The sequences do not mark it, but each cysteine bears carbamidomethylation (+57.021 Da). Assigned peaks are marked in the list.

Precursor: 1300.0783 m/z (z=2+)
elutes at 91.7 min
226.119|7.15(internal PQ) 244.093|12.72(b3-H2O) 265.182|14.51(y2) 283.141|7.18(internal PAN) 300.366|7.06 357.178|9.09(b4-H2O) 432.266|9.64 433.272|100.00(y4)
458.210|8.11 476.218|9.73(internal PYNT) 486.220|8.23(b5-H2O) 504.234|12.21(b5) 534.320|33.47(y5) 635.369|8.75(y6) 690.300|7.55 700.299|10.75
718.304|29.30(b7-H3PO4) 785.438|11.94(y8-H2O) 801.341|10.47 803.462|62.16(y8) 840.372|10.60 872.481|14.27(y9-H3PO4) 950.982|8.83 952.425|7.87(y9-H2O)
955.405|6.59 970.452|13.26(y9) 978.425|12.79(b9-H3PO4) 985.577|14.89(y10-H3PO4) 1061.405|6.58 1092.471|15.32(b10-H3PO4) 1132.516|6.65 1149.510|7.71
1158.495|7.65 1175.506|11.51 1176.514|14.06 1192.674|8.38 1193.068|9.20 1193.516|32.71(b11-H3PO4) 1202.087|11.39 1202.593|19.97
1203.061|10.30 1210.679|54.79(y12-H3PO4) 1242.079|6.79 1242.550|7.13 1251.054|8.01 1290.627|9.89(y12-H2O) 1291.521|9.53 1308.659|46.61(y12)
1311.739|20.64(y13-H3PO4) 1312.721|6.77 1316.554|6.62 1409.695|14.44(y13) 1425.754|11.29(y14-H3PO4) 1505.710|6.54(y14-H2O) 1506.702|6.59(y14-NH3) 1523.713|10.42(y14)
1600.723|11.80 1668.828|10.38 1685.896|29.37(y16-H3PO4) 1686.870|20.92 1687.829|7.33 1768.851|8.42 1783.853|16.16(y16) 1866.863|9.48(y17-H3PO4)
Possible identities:
- SSSLEMT[Phospho]PYNTPQLS[Phospho]PATTPANK[Label:2H(4)] 95%
Chemical formula: C104H165[2H]4N27O44P2S
Theoretical neutral mass: 2598.1264 Da
Precursor error: +6.0 ppm
Explained intensity: 69%
Protein: GTPase-activating protein and VPS9 domain-containing protein 1 (GAPVD1, Q14C86)
Taxon: Homo sapiens
Residues whose order the peaks leave open: S1-E5, M6-T7, P8-Y9, P12-L14, P16-A17, P20-A21, N22-K23

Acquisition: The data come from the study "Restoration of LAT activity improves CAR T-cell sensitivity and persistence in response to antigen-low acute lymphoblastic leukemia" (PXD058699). The sample was taken from Homo sapiens. Sample conditions: strain: Jurkat (CD22BBz CAR clone) co-incubated with NALM6; material: cells; time: 15 min co-incubation; extract: phosphopeptides (TiO2 and Fe-NTA enrichment); fraction: high pH fraction 6. Digestion enzyme: trypsin. Acquired on Q Exactive HF-X with HCD.